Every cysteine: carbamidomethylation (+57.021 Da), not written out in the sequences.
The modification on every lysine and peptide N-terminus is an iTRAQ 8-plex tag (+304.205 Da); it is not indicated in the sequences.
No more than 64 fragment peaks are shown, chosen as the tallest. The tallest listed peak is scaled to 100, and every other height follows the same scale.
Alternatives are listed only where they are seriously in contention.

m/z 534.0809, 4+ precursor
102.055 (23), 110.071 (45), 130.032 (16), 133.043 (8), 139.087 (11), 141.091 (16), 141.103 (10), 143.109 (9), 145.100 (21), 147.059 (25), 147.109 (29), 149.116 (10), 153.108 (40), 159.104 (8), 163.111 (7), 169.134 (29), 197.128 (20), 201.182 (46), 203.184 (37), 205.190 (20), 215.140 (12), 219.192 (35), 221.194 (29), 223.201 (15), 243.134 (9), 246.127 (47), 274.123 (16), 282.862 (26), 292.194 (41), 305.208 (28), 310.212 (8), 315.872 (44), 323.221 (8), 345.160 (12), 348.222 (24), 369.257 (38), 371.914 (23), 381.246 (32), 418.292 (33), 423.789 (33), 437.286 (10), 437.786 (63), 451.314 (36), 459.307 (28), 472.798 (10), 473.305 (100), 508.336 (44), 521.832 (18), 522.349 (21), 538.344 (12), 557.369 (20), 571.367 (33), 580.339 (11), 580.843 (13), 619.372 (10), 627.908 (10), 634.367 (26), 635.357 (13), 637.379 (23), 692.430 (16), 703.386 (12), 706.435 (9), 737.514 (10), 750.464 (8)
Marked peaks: 102.055 imm(E) | 110.071 imm(H) | 292.194 b2+++ | 305.208 cleaved tag | 310.212 int. PVL | 315.872 b3+++ | 348.222 b4+++ | 369.257 b1++ | 381.246 b5+++ | 437.786 b2++ | 451.314 y1 | 473.305 b3++ | 508.336 y2 | 521.832 b4++ | 571.367 b5++ | 619.372 y3-H2O | 627.908 b6++ | 637.379 y3 | 692.430 b7++ | 737.514 b1 | 750.464 y4
Shortlist:
  KHAPVLELEGK | 99%
Chemical formula: C76[13C]21H165N24[15N]3O25; Error: -6.6 ppm; Bond coverage: 10 of 10; Observed mass: 2132.294 Da

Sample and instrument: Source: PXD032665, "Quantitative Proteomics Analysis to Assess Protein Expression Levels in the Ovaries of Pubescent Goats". The analysed material came from Capra hircus. The sample: strain: Anhui white goat; material: ovary; itraq mix: prepubertal and pubertal ovaries. The peptides come from proteins digested with trypsin. Acquired on Q Exactive HF.